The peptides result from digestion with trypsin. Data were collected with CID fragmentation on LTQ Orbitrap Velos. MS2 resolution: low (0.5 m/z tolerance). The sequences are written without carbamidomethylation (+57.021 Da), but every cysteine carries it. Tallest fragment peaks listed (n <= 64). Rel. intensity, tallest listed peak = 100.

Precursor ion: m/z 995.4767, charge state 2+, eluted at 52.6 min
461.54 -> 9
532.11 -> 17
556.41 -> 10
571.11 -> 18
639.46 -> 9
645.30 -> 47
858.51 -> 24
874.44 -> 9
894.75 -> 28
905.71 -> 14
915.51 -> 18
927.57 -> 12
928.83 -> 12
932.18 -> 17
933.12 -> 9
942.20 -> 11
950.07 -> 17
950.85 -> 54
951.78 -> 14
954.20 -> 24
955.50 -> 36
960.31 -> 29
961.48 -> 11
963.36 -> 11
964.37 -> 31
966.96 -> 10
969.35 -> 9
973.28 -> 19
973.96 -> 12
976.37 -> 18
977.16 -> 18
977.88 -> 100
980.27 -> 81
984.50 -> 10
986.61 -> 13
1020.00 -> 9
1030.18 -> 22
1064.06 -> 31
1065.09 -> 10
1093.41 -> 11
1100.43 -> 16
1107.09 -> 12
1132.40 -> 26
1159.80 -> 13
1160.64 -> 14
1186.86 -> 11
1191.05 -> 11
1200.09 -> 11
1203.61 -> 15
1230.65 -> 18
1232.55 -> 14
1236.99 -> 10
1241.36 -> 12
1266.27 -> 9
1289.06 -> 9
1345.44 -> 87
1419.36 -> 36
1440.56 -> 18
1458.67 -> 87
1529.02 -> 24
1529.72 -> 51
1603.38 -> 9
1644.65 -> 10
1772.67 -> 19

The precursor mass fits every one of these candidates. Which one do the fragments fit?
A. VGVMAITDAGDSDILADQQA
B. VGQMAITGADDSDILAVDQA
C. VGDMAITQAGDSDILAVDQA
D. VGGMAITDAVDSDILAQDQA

Final answer: A, VGVMAITDAGDSDILADQQA.

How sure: 99%
Fragment annotation: 532.11 = y5, 645.30 = y6, 960.31 = y9, 1132.40 = y11, 1203.61 = y12, 1419.36 = y14, 1603.38 = y16, 571.11 = b6, 858.51 = b9, 915.51 = b10, 1030.18 = b11, 1232.55 = b13, 1345.44 = b14, 1458.67 = b15, 1529.72 = b16, 1644.65 = b17, 1772.67 = b18, 1440.56 = b15-H2O, 986.61 = p-H2O 2+, 961.48 = y9 iso1